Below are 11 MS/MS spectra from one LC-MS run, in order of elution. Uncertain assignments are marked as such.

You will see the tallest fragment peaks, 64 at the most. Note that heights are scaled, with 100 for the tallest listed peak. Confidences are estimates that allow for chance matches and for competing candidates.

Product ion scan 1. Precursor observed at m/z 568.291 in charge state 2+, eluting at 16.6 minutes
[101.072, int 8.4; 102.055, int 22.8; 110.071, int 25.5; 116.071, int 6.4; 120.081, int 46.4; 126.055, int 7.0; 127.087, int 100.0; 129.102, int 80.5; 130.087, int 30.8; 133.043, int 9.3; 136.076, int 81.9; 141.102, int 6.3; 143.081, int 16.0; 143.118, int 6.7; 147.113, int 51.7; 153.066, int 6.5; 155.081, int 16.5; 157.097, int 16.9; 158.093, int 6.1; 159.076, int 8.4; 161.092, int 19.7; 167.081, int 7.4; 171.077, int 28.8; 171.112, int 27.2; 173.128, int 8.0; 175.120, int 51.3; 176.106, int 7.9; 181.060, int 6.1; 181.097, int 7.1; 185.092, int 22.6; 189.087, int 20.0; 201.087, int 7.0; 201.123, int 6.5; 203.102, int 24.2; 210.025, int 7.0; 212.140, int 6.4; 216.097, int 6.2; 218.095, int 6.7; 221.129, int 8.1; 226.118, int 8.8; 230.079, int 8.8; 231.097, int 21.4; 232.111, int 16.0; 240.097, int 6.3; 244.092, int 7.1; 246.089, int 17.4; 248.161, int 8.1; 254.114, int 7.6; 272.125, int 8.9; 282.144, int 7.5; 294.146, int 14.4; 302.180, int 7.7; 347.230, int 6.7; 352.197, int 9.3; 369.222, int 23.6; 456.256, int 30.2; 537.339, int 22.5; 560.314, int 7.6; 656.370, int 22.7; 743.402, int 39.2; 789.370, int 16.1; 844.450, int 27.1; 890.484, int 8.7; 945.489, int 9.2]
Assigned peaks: 175.120 [y(1)], 369.222 [y(3)], 456.256 [y(4)], 656.370 [y(6)], 743.402 [y(7)], 844.450 [y(8)], 945.489 [y(9)], 189.087 [b(2)], 158.093 [y(1)-NH3], 352.197 [y(3)-NH3], 171.077 [b(2)-H2O], 272.125 [b(3)-H2O], 161.092 [a(2)], 282.144 [SPP internal]
Leading candidate: TSTTSSLSPPR via the M+2 peak
Confidence: highly likely, 90%
Species: Phaeodactylum tricornutum

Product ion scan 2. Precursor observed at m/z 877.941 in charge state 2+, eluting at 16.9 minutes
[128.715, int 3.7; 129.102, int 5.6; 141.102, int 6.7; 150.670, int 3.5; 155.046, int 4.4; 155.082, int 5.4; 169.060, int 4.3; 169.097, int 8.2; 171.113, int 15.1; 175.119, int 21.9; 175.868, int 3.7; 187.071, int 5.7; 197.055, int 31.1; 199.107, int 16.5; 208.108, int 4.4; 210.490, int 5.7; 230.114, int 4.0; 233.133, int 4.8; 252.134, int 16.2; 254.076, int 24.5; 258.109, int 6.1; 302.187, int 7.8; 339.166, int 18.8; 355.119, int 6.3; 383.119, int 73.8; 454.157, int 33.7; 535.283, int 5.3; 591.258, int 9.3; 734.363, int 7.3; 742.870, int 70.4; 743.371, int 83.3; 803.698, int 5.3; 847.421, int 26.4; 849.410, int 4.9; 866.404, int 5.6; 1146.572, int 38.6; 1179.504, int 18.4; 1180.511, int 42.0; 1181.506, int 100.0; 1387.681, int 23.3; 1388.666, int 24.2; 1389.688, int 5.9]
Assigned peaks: 175.119 [y(1)], 847.421 [y(9)], 1146.572 [y(12)], 1387.681 [y(15)], 742.870 [y(16)(2+)], 199.107 [b(2)], 252.134 [b(3)-H2O], 171.113 [a(2)], 339.166 [PPGS internal], 743.371 [y(16)(2+)+i]
Leading candidate: TPAPPGSPTTPASSSTAAR via the M+1 peak
Confidence: highly likely, 90%
Species: Phaeodactylum tricornutum

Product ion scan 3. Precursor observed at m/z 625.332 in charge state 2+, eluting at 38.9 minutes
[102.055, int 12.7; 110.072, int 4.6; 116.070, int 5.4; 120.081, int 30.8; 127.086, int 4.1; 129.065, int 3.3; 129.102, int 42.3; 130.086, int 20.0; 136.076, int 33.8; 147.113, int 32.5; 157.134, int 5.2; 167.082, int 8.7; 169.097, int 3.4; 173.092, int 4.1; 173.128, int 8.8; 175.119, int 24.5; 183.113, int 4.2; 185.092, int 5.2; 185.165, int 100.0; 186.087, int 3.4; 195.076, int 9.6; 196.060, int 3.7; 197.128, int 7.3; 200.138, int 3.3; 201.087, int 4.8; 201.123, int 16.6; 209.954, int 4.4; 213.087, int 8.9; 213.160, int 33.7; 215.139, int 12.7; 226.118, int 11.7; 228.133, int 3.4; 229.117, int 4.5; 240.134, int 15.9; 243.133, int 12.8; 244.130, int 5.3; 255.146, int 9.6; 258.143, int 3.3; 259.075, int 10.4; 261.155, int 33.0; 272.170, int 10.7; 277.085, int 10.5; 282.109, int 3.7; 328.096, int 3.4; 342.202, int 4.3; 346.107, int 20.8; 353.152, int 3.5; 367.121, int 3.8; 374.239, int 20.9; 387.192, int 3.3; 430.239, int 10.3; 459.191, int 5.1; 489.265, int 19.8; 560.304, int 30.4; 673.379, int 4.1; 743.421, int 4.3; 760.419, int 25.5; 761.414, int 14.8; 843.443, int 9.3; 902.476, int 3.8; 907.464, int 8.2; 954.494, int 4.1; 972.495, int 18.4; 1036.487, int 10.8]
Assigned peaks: 147.113 [y(1)], 261.155 [y(2)], 374.239 [y(3)], 489.265 [y(4)], 560.304 [y(5)], 673.379 [y(6)], 760.419 [y(7)], 907.464 [y(8)], 1036.487 [y(9)], 213.160 [b(2)], 342.202 [b(3)], 129.102 [y(1)-H2O], 130.086 [y(1)-NH3], 244.130 [y(2)-NH3], 972.495 [y(9)-CH4SO], 185.165 [a(2)], 173.128 [SL-CO internal], 183.113 [SL-H2O internal], 200.138 [LN-CO internal], 201.123 [SL internal], 215.139 [IE-CO internal], 228.133 [LN internal], 229.117 [DL internal], 243.133 [IE internal], 259.075 [EM[+15.9949]-H2O internal], 277.085 [EM[+15.9949] internal], 102.055 [E immonium]
Leading candidate: VIEM[+15.9949]SLADLNK via the M+1 peak
Confidence: almost certain, 99%
Species: Phaeodactylum tricornutum

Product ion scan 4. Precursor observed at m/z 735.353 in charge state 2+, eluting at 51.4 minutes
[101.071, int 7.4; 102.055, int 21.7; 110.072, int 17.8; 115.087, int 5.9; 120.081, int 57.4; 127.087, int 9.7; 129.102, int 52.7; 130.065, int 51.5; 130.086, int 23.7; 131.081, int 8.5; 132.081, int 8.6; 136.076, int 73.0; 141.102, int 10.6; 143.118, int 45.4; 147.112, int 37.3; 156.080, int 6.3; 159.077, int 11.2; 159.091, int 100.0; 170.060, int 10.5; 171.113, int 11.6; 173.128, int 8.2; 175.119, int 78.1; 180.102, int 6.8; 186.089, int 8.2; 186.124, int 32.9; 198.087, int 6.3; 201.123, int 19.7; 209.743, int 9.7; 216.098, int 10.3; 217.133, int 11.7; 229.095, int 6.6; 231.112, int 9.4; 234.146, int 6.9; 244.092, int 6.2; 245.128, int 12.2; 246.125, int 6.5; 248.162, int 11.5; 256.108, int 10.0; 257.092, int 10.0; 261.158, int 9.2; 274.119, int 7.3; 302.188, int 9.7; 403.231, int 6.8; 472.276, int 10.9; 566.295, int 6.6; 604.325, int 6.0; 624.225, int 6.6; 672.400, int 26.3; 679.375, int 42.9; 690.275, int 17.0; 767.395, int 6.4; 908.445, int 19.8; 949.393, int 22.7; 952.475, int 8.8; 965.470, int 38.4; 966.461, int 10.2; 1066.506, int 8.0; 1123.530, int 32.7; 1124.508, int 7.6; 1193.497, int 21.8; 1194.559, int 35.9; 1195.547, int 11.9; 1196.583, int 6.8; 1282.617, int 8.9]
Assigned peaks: 175.119 [y(1)], 403.231 [y(3)], 566.295 [y(4)], 679.375 [y(5)], 908.445 [y(8)], 965.470 [y(9)], 1066.506 [y(10)], 1123.530 [y(11)], 1194.559 [y(12)], 274.119 [b(2)], 256.108 [b(2)-H2O], 246.125 [a(2)], 198.087 [SAG-H2O internal], 216.098 [SAG internal], 136.076 [Y immonium], 159.091 [W immonium]
Leading candidate: WSAGTGGGDLYLDR via the M+2 peak
Confidence: almost certain, 99%
Species: Phaeodactylum tricornutum

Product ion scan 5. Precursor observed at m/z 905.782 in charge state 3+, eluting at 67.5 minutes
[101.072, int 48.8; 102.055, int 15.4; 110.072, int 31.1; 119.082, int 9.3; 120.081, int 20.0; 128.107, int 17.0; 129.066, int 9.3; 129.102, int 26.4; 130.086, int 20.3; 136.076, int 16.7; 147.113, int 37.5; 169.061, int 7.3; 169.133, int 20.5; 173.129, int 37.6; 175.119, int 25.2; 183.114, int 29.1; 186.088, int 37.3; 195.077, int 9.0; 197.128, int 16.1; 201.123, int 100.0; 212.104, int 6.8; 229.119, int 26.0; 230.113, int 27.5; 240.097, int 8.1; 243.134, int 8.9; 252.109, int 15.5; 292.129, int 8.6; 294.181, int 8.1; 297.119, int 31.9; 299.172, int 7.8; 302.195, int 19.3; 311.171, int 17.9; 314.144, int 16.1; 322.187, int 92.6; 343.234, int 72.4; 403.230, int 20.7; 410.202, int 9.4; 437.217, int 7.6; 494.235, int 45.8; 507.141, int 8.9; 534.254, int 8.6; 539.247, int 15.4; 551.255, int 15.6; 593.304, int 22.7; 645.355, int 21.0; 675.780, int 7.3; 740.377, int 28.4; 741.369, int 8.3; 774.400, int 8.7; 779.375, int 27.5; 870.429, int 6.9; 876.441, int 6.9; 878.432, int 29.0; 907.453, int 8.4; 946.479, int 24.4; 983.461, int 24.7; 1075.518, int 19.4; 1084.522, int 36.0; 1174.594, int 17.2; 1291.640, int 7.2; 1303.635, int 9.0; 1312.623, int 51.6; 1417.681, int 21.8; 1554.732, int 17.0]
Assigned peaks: 147.113 [y(1)], 946.479 [y(10)], 1075.518 [y(11)], 1174.594 [y(12)], 1303.635 [y(13)], 1417.681 [y(14)], 1554.732 [y(15)], 201.123 [b(2)], 129.102 [y(1)-H2O], 130.086 [y(1)-NH3], 183.114 [b(2)-H2O], 311.171 [b(3)-H2O], 173.129 [a(2)], 299.172 [GQL internal], 314.144 [QGQ internal], 494.235 [IHNE internal], 534.254 [QLEY internal], 101.072 [Q immonium], 102.055 [E immonium], 110.072 [H immonium], 136.076 [Y immonium]
Leading candidate: VTQGQLEYQIHNEVEGTESGGTPLK via the M+1 peak
Confidence: highly likely, 90%
Species: Phaeodactylum tricornutum

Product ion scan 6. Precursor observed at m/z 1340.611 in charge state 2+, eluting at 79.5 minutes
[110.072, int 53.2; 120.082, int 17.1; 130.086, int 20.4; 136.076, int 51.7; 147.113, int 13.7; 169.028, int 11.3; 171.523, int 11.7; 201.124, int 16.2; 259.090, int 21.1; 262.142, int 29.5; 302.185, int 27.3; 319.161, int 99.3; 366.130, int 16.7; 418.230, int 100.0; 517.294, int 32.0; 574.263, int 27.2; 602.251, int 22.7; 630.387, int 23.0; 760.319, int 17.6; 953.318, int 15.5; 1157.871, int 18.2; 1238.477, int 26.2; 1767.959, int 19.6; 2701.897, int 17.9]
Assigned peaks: 147.113 [y(1)], 262.142 [y(2)], 319.161 [y(3)], 418.230 [y(4)], 517.294 [y(5)], 630.387 [y(6)], 366.130 [b(3)], 602.251 [b(5)], 760.319 [b(7)], 1238.477 [b(11)], 130.086 [y(1)-NH3], 574.263 [a(5)], 259.090 [EE internal], 110.072 [H immonium], 120.082 [F immonium], 136.076 [Y immonium]
Leading candidate: YDSVHGTYAEDVSFEEGYLVVGDK via the M+1 peak
Confidence: highly likely, 90%
Species: Phaeodactylum tricornutum

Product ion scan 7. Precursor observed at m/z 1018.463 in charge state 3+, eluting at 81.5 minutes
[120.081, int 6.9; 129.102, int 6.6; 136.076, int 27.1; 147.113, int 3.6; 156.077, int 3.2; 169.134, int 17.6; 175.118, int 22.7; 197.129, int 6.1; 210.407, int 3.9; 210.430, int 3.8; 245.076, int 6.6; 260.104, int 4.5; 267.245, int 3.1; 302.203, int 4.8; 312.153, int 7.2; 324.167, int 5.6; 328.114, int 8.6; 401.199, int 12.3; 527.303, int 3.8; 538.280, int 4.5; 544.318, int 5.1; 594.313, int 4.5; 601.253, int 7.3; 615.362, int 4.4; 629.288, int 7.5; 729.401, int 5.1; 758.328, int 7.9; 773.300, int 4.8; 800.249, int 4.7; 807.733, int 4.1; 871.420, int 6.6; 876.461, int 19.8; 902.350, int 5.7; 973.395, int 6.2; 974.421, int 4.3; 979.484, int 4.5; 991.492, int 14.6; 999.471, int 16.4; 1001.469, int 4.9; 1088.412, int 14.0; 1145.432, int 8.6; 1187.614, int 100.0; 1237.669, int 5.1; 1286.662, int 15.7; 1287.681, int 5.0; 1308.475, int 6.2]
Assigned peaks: 175.118 [y(1)], 544.318 [y(5)], 615.362 [y(6)], 729.401 [y(7)], 876.461 [y(8)], 991.492 [y(9)], 1187.614 [y(11)], 594.313 [y(11)(2+)], 1286.662 [y(12)], 601.253 [b(5)], 773.300 [b(7)], 902.350 [b(8)], 973.395 [b(9)], 1088.412 [b(10)], 1145.432 [b(11)], 1308.475 [b(12)], 527.303 [y(5)-NH3], 120.081 [b(2)-NH3(2+)], 169.134 [VP-CO internal], 197.129 [VP internal], 245.076 [DE internal], 312.153 [PVD internal], 136.076 [Y immonium]
Leading candidate: VRDDDGDEADGYDETLVPVDFNAAGQIR via the M+1 peak
Confidence: almost certain, 99%
Species: Phaeodactylum tricornutum

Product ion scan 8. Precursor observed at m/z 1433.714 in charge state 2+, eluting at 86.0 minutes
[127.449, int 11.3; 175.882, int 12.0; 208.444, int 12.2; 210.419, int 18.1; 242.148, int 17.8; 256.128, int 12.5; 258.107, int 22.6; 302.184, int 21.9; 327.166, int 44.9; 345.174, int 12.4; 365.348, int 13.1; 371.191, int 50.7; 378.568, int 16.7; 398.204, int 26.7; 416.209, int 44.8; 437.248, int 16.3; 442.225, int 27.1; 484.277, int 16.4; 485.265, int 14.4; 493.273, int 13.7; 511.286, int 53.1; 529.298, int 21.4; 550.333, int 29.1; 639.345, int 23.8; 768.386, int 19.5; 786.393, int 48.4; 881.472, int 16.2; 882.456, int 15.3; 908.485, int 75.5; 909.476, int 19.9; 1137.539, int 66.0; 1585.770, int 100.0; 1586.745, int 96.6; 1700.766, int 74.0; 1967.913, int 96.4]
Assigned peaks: 437.248 [y(3)], 550.333 [y(4)], 908.485 [y(7)], 1137.539 [y(9)], 1585.770 [y(13)], 1700.766 [y(14)], 1967.913 [y(17)], 345.174 [b(4)], 416.209 [b(5)], 529.298 [b(6)], 786.393 [b(8)], 256.128 [b(3)-H2O], 327.166 [b(4)-H2O], 398.204 [b(5)-H2O], 511.286 [b(6)-H2O], 639.345 [b(7)-H2O], 768.386 [b(8)-H2O], 881.472 [b(9)-H2O], 882.456 [b(9)-NH3], 242.148 [LQ internal], 258.107 [QE internal], 371.191 [LQE internal], 442.225 [ALQE internal], 484.277 [LQEI internal]
Leading candidate: ATTAALQEIPAVN[+0.9840]GYIDNDTQEIVYR
Confidence: more likely than not, 80%
Other possibilities: ATTAALQEIPAVNGYIDN[+0.9840]DTQEIVYR (less likely, 5%)
Species: Phaeodactylum tricornutum

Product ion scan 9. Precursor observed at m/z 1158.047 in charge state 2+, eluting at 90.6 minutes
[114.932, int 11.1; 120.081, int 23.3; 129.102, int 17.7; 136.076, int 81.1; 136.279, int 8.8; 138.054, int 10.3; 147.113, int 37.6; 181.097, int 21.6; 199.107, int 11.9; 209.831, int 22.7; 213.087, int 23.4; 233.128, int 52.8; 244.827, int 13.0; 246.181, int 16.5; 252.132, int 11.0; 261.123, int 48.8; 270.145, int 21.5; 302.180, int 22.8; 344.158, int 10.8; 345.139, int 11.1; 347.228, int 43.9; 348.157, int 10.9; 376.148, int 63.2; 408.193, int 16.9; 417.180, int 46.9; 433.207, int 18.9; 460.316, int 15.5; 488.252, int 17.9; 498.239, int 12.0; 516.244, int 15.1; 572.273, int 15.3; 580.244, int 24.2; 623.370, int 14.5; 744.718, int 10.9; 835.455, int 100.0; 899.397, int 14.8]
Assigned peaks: 147.113 [y(1)], 246.181 [y(2)], 347.228 [y(3)], 460.316 [y(4)], 623.370 [y(5)], 835.455 [y(7)], 261.123 [b(2)], 433.207 [b(4)], 580.244 [b(5)], 129.102 [y(1)-H2O], 344.158 [b(3)-H2O], 516.244 [b(5)-CH4SO], 233.128 [a(2)], 181.097 [PT-H2O internal], 199.107 [PT internal], 213.087 [DP internal], 252.132 [PTA-H2O internal], 270.145 [PTA internal], 345.139 [TQD internal], 376.148 [PDY internal], 408.193 [PYF internal], 417.180 [PTAM[+15.9949] internal], 120.081 [F immonium], 136.076 [Y immonium]
Leading candidate: YPTAM[+15.9949]PYFFTQDPDYITVK via the M+2 peak
Confidence: almost certain, 99%
Species: Phaeodactylum tricornutum

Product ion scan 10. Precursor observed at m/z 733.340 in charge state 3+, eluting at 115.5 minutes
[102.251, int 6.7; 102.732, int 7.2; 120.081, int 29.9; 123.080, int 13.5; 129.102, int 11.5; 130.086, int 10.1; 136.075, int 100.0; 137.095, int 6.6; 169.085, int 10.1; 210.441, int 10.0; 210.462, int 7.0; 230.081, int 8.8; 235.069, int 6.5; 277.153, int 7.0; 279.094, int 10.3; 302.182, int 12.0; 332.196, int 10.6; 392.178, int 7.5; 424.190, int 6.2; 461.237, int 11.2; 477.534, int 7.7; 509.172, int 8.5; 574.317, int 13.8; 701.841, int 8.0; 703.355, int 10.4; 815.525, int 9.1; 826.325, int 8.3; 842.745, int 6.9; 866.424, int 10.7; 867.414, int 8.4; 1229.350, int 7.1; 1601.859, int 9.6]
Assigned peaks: 332.196 [y(3)], 461.237 [y(4)], 574.317 [y(5)], 703.355 [y(6)], 866.424 [y(7)], 826.325 [b(7)], 129.102 [y(1)-H2O], 130.086 [y(1)-NH3], 509.172 [b(4)-H2O], 277.153 [IY internal], 279.094 [YD internal], 392.178 [IYD internal], 136.075 [Y immonium]
Leading candidate: YM[+15.9949]SELDAIYDLYELENAK via the M+2 peak
Confidence: highly likely, 90%
Species: Phaeodactylum tricornutum

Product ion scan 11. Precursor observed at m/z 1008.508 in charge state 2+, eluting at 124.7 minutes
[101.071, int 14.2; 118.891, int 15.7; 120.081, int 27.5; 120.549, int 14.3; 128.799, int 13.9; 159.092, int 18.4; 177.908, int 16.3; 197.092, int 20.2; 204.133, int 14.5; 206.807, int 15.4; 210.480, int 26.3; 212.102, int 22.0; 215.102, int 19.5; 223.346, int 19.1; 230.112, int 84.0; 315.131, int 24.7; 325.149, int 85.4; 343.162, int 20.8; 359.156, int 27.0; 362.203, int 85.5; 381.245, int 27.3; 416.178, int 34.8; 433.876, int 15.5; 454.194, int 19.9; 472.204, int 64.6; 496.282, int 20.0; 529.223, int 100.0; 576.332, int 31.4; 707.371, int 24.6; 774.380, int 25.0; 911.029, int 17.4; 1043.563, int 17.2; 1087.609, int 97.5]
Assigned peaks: 204.133 [y(2)], 362.203 [y(4)], 576.332 [y(6)], 707.371 [y(7)], 1087.609 [y(11)], 215.102 [b(2)], 343.162 [b(3)], 472.204 [b(4)], 529.223 [b(5)], 197.092 [b(2)-H2O], 325.149 [b(3)-H2O], 454.194 [b(4)-H2O], 212.102 [TQ-H2O internal], 230.112 [TQ internal], 315.131 [QEG internal], 359.156 [TQE internal], 381.245 [PLGL internal], 416.178 [TQEG internal], 101.071 [Q immonium], 159.092 [W immonium]
Leading candidate: [+42.0106]-ATQEGVWDPLGLMTLGTGK
Confidence: highly likely, 90%
Species: Phaeodactylum tricornutum

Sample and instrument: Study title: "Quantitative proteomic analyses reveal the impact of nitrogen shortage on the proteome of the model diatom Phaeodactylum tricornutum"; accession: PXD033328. Sample species: Phaeodactylum tricornutum. 20 µg protein stacked in NuPAGE gel, in-gel trypsin digestion, tip-based strong cation exchange into 4 fractions, C18 desalting; nanoLC (Reprosil C18, 140 min gradient) on Q Exactive HF, data-dependent MS/MS. Conditions of this sample: strain: Pt1 CCMP2561; material: cells; time: 7 days. Protease used: trypsin. MS2 spectra: HCD, acquired on Q Exactive HF.